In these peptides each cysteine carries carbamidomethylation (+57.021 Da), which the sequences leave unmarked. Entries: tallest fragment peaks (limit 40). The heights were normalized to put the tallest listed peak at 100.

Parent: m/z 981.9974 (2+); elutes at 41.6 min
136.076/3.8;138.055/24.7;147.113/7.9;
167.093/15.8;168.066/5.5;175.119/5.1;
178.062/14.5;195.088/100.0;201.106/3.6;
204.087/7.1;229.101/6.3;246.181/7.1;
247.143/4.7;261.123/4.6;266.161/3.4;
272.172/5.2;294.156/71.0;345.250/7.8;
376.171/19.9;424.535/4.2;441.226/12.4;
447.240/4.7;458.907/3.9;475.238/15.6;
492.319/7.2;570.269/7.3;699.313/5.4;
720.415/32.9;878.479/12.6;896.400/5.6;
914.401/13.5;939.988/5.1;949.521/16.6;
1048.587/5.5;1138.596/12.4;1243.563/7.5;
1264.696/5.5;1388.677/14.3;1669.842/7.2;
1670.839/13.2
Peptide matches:
1. GHVFEESQVAGTPMFVVK via the M+1 peak [90%]
PTMs: none | Monoisotopic mass: 1960.9717 Da | Neutral mass: 1961.980 Da (M+1 peak) | Residues the ladder does not order: G1-H2, S7-Q8, G11-T12, P13-M14
Peak identities: 147.113 (y1), 167.093 (a2), 195.088 (b2), 201.106 (internal-PM-CO), 229.101 (internal-PM), 246.181 (y2), 247.143 (internal-VF), 266.161 (a3), 294.156 (b3), 345.250 (y3), 376.171 (internal-PMF), 441.226 (b4), 475.238 (internal-PMFV), 492.319 (y4), 570.269 (b5), 699.313 (b6), 720.415 (y6), 878.479 (y8), 896.400 (b8-H2O), 914.401 (b8), 949.521 (y9), 1048.587 (y10)

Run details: The sample was obtained from Mus musculus. The sample: strain: GAN-KP gastric cancer cells; material: extracellular vesicles from conditioned medium. The proteins had been digested by trypsin. Analysis was carried out on Q Exactive.